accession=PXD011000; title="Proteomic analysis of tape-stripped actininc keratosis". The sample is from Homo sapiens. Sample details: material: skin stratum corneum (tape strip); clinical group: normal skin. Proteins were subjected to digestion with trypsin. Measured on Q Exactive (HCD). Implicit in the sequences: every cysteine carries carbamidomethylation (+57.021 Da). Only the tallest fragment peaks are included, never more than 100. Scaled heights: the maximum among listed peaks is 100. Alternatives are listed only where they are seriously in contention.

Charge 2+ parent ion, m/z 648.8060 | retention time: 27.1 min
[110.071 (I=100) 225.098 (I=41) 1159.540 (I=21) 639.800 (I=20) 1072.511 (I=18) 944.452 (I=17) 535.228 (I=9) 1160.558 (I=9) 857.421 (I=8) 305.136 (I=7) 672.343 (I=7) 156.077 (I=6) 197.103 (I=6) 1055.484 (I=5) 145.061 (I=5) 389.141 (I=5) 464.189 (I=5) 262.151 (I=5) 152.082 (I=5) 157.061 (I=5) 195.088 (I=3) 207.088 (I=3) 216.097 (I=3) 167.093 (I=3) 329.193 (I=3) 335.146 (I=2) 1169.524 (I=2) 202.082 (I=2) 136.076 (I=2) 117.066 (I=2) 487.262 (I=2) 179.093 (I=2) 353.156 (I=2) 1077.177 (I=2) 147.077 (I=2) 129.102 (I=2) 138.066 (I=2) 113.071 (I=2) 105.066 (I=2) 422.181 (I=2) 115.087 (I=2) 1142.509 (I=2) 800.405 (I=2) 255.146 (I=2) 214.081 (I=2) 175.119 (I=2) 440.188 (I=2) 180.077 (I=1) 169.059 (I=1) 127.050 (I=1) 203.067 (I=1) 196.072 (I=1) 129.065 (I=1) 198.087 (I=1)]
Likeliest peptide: HSQSGQGQSAGPR
Reliability: secure, 99%
Molecular formula: C50H81N21O20 | Precursor mass error: +0.6 ppm | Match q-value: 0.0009 | Protein match: Filaggrin (FLG, P20930) | Position in protein: 3518-3530
Annotation:
mz,ion
110.071,imm H
225.098,b2
1159.540,y12
639.800,p-H2O++
1072.511,y11
944.452,y10
857.421,y9
672.343,y7
197.103,a2
1055.484,y11-NH3
145.061,internal-SG
207.088,b2-H2O
216.097,internal-SQ
329.193,y3
335.146,b3-H2O
117.066,internal-SG-CO
487.262,y5
353.156,b3
422.181,b4-H2O
1142.509,y12-NH3
800.405,y8
255.146,y2-NH3
175.119,y1
440.188,b4
127.050,internal-SG-H2O
129.065,internal-AG
198.087,internal-SQ-H2O